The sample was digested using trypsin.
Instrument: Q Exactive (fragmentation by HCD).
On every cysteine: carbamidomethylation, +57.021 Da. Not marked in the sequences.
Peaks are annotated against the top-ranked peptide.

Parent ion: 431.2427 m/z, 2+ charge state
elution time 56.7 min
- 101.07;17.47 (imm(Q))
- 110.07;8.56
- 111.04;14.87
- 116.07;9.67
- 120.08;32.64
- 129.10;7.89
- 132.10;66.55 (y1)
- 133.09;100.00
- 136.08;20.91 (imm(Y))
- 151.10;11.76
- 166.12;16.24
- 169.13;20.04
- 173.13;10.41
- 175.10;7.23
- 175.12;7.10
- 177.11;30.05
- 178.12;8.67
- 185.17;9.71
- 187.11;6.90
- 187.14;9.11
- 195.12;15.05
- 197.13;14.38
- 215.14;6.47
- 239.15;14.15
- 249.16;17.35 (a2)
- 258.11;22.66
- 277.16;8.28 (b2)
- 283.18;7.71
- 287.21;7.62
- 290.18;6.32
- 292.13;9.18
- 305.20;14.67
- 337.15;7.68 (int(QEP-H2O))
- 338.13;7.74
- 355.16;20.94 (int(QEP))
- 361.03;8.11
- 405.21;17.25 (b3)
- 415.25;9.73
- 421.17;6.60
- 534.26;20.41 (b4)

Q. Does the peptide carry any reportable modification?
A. No.

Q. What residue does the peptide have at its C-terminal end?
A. Residue: leucine or isoleucine (L/I).

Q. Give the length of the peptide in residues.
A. 7 residues long.

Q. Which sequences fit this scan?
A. YLQEPVL (confidence 0.90)

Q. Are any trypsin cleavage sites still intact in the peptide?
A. No.

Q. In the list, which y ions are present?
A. y1.

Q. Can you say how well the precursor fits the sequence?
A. That is an error of +7.5 ppm, since the calculated m/z is 431.2395.